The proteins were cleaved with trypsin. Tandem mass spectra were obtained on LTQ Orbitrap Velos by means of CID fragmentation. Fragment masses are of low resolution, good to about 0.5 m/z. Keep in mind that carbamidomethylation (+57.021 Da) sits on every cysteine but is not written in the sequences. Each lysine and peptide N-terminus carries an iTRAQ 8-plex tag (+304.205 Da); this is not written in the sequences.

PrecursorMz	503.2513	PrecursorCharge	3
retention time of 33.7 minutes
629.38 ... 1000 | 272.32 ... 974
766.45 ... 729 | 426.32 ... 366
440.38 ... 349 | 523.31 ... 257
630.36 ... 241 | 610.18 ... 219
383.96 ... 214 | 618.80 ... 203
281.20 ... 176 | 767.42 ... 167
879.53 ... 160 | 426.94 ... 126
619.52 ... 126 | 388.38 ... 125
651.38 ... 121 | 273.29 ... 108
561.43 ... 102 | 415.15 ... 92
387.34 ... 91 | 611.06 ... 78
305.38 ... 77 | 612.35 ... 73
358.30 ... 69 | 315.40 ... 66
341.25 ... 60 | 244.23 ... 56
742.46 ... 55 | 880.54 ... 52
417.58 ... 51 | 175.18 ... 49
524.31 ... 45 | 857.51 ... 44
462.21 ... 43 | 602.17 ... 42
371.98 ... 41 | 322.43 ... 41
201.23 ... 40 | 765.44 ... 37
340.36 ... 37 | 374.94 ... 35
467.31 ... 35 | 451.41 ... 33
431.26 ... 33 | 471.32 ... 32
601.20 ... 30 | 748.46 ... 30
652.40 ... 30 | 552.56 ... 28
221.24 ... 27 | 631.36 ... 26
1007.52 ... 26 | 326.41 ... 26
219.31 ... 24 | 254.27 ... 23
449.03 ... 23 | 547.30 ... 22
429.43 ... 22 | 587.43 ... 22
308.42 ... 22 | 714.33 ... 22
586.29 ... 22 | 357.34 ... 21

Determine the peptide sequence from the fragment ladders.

The 3+ precursor ion, m/z 503.2513, has neutral mass 1506.732 Da.

y ladder, starting at 19.018 for water plus a proton, read from the C-terminus:
y1 175.18: +156.16 = R
y2 272.32: +97.14 = P
y3 387.34: +115.02 = D
y5 629.38: +242.04 = a mass that would fit E + L/I, or N + Q
y6 742.46: +113.08 = L/I
y7 857.51: +115.05 = D
Final y -> MH+: 650.23 = a mass that would fit C(+57.02) + W, after taking off the terminal +304.21

Take a proton (1.007) as the start and read the b series from the N-terminus:
b? 523.31: +522.30 = a mass that would fit A + F, or A + M(+15.99), or M + S, after taking off the terminal +304.21
b? 651.38: +128.07 = Q
b? 766.45: +115.07 = D
b? 879.53: +113.08 = L/I
b? 1007.52: +127.99 = Q

Across the two ladders, b 1007.52 to the complement of y 387.34: 113.89 = N

Sequence with mass gaps: [gap 522.30]QDLQNDPR. L is written for L/I.

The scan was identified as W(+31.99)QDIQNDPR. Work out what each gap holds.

(+304.21)-W(+31.99) accounts for the 522.30 gap (calc. 522.275).
Whole peptide: calculated 1506.737 Da, measured 1506.732.

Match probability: 90%
Matched peaks: 175.18 (y1), 272.32 (y2), 387.34 (y3), 629.38 (y5), 315.40 (y5++), 742.46 (y6), 371.98 (y6++), 857.51 (y7), 429.43 (y7++), 523.31 (b1), 651.38 (b2), 766.45 (b3), 383.96 (b3++), 879.53 (b4), 440.38 (b4++), 1007.52 (b5), 561.43 (b6++), 618.80 (b7++), 254.27 (y2-H2O), 612.35 (y5-NH3), 748.46 (b3-H2O), 524.31 (b1 iso1), 630.36 (y5 iso1), 652.40 (b2 iso1), 767.42 (b3 iso1), 880.54 (b4 iso1)